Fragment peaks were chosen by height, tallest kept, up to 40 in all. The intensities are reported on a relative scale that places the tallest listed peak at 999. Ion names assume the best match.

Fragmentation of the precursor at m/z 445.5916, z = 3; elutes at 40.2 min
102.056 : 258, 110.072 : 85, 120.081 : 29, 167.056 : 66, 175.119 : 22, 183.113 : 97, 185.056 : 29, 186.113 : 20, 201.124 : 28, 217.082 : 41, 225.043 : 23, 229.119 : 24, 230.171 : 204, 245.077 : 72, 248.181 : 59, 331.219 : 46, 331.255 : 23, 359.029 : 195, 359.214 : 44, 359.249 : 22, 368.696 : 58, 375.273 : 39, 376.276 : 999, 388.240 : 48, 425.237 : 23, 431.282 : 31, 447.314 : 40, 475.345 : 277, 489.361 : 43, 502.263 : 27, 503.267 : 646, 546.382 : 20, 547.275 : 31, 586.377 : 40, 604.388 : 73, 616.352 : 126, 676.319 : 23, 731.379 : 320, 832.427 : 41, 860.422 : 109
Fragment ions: [(376.276, "y1"), (475.345, "y2"), (604.388, "y3"), (331.219, "b1"), (388.240, "b2"), (503.267, "b3"), (616.352, "b4"), (731.379, "b5"), (860.422, "b6"), (359.249, "y1-NH3"), (586.377, "y3-H2O"), (832.427, "a6"), (201.124, "int(DL-CO)"), (217.082, "int(DE-CO)"), (229.119, "int(DL)"), (245.077, "int(DE)"), (102.056, "imm(E)"), (230.171, "tag ion")]
Shortlist:
1. (+229.16)-TGDLDEVK(+229.16), probability 0.99
Modifications: a TMT 6/10/11-plex tag on the N-terminus and a TMT 6/10/11-plex tag on K8
Calculated monoisotopic mass: 1333.7495 Da
Precursor error: +2.6 ppm
Explained intensity: 77%
Backbone bonds with an ion: 7 of 7
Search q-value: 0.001
Protein: Myotrophin (MTPN, A0A669CB14)
Position in protein: 12-19
Protein's organism: Oreochromis niloticus
Measured neutral mass: 1333.753 Da
Residues the ladder does not order: none

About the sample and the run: Sampled organism(s): Oreochromis niloticus niloticus. Sample details: fraction: 5. The protease here was trypsin. Instrument: Q Exactive, HCD.